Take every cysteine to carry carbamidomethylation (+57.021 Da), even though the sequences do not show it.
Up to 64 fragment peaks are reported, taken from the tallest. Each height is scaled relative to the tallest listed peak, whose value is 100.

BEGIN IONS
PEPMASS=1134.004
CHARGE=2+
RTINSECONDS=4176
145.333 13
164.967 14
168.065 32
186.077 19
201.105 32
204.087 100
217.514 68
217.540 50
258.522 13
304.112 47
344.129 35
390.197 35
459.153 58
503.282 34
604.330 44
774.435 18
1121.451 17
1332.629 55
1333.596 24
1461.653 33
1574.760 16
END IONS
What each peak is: 201.105 -> a2; 344.129 -> b3; 390.197 -> y3; 459.153 -> b4; 503.282 -> y4; 604.330 -> y5; 774.435 -> y7; 1121.451 -> b10; 1332.629 -> y12; 1461.653 -> y13; 1574.760 -> y14
Hits:
  PMDDSFLEGEEENGLTLNEK (confidence 0.99)
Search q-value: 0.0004
Organism: Bos taurus
Neutral mass: 2265.993 Da
Termini: one end was not made by the enzyme
Residues the ladder does not order: P1-D3, S5-F6, G9-E10, E11-N13, G14-L15, N18-K20

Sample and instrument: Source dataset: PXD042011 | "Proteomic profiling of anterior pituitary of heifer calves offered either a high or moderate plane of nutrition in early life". Biological source: Bos taurus. Sample conditions: material: anterior pituitary; time: 21 weeks of age. Enzyme: trypsin. Run on Q Exactive HF, fragmented with HCD.